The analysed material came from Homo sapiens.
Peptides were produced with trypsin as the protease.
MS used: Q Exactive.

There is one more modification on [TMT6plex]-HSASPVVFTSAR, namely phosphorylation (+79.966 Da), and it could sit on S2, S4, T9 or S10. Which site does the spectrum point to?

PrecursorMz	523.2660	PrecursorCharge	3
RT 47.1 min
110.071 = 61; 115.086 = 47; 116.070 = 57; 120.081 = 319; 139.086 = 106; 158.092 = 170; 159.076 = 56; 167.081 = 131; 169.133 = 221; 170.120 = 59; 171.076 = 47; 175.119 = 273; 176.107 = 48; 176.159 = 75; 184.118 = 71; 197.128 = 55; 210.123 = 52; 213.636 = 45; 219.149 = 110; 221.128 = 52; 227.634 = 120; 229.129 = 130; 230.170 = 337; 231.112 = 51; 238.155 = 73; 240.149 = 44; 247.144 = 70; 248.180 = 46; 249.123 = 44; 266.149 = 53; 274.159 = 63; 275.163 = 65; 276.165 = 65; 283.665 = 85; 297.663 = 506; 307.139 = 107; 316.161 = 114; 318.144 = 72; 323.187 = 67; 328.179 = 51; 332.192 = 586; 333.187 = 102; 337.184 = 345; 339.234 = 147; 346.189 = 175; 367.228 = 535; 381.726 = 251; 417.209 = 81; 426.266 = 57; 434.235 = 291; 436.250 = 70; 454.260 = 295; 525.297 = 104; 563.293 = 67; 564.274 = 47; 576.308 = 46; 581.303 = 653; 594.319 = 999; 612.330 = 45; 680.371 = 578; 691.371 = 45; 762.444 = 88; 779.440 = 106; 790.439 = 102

b2(2+) at 227.634, b2 at 454.260 and b3 at 525.297: consistent with S4, not with S2. The fragment evidence, y4 at 434.235, y5 at 581.303 and y6 at 680.371, agrees with S4 but not with T9. y4 at 434.235, y5 at 581.303 and y6 at 680.371 can be matched with the modification on S4, but not with it on S10. The modified site is S4, giving [TMT6plex]-HSAS[Phospho]PVVFTSAR.

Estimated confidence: 0.99
Fragment matches:
b4-98: 594.319
y5: 581.303
y6: 680.371
b1: 367.228
b4-98(2+): 297.663
intact tag: 230.170
Imm-F: 120.081
b2: 454.260
y4: 434.235
y1: 175.119
int. PV-28: 169.133
b5-98(2+): 346.189
y1-17: 158.092
a1: 339.234
y2-17: 229.129
b2(2+): 227.634
y3-17: 316.161
int. VF-28: 219.149
y7: 779.440
b3: 525.297
y3: 333.187
b6-98: 790.439
y4-17: 417.209
b1(2+): 184.118
b2-18: 436.250
int. VF: 247.144
y5-18: 563.293
Imm-H: 110.071
a2: 426.266
int. SA: 159.076
int. PV: 197.128
int. FT-28: 221.128
int. FT-18: 231.112
y5-17: 564.274
b5-98: 691.371
int. FT: 249.123